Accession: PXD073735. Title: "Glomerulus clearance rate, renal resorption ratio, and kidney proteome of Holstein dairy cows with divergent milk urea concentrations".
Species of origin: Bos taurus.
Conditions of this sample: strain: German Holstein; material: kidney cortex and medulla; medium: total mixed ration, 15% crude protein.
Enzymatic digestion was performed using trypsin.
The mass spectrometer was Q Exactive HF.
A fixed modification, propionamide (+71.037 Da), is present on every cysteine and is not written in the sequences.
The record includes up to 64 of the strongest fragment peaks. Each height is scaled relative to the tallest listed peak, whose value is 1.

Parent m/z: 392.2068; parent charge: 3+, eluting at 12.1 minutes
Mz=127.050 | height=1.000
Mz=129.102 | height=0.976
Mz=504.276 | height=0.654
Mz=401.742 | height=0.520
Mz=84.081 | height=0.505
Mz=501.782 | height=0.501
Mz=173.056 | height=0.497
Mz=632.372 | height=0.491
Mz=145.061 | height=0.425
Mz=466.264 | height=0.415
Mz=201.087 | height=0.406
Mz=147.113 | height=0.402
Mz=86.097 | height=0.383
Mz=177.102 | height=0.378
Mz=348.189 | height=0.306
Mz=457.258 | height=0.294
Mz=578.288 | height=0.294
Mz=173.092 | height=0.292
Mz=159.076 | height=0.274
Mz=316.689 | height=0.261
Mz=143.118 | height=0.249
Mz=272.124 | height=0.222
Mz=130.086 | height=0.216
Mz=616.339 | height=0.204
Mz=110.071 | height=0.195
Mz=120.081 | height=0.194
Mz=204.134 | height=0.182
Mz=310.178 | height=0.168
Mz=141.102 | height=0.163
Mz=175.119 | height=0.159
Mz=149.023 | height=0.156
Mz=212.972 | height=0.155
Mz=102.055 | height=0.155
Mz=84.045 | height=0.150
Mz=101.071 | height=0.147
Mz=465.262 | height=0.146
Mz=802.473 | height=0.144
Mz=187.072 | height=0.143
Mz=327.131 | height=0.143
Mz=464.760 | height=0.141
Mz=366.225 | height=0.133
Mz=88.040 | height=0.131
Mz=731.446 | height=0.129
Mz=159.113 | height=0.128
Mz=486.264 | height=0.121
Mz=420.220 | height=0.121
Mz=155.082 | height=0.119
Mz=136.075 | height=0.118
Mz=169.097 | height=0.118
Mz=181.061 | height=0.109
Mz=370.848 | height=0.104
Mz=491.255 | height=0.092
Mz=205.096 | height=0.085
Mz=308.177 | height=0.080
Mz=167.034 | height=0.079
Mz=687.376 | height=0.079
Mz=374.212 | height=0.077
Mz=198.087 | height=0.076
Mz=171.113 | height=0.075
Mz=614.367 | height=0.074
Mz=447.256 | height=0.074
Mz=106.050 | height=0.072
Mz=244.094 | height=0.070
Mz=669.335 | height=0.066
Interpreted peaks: {"Imm-E-H2O": 84.045, "Imm-K-NH3": 84.081, "Imm-D": 88.040, "Imm-E": 102.055, "y1-H2O": 129.102, "y1-NH3": 130.086, "a2": 145.061, "y1": 147.113, "b2": 173.056, "y2": 204.134, "b3": 244.094, "internal AEA": 272.124, "y7-NH3++": 308.177, "y7++": 316.689, "y4": 348.189, "y8++": 366.225, "y9++": 401.742, "y5": 447.256, "y10-H2O++": 457.258, "y10++": 466.264, "y6-H2O": 486.264, "y11++": 501.782, "y6": 504.276, "y7-H2O": 614.367, "y7": 632.372, "y8": 731.446, "y9": 802.473}
Interpretation: GDAEAVKGVGSGK
Match probability: 0.99
Competing matches: none
Modified residues: none | Backbone bonds with an ion: 10 of 12 | Protein's organism: Bos taurus | Measured neutral mass: 1173.599 Da